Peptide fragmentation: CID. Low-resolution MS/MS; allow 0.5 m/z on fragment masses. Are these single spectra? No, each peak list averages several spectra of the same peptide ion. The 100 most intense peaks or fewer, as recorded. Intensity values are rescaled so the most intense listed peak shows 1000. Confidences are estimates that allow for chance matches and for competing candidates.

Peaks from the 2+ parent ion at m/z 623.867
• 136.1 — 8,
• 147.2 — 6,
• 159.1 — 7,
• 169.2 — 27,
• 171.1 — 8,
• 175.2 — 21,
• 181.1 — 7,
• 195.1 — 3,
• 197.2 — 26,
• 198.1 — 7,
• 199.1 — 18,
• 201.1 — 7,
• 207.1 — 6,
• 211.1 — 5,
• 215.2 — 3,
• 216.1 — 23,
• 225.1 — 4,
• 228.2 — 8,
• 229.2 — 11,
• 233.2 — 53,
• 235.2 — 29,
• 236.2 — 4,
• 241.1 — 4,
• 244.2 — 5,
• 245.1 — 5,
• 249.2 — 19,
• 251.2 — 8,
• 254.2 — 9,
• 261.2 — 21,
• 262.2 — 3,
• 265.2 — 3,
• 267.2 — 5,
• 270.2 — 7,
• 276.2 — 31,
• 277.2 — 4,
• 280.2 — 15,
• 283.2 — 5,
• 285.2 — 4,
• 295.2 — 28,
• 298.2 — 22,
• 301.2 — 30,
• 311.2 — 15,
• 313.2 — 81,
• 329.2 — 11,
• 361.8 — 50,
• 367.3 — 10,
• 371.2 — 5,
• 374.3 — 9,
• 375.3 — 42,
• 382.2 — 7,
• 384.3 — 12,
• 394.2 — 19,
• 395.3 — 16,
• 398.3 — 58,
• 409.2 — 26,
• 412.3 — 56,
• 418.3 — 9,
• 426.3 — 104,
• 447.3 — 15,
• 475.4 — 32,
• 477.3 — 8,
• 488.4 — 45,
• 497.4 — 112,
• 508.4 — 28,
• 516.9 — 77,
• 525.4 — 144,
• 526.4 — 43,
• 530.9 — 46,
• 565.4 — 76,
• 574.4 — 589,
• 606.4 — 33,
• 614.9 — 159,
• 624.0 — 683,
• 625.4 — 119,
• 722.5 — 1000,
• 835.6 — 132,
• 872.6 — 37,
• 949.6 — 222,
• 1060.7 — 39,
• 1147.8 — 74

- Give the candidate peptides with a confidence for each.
  #1 VPTNLPHLVTR, very high

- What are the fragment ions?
  169.2 a2; 175.2 y1; 197.2 b2; 276.2 y2; 298.2 b3; 313.2 y5++; 361.8 y6++; 375.3 y3; 412.3 b4; 475.4 y8++; 488.4 y4; 497.4 a5; 508.4 b5-NH3; 516.9 y9-H2O++; 525.4 b5; 526.4 b5 iso1; 565.4 y10-H2O++; 574.4 y10++; 614.9 prec-H2O++; 722.5 y6; 835.6 y7; 872.6 b8; 949.6 y8; 1147.8 y10

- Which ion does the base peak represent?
  For m/z 722.5, the assignment is y6: the last 6 residues (PHLVTR), charge 1+.

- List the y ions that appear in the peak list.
  y1, y2, y3, y4, y5, y6, y7, y8 and y10.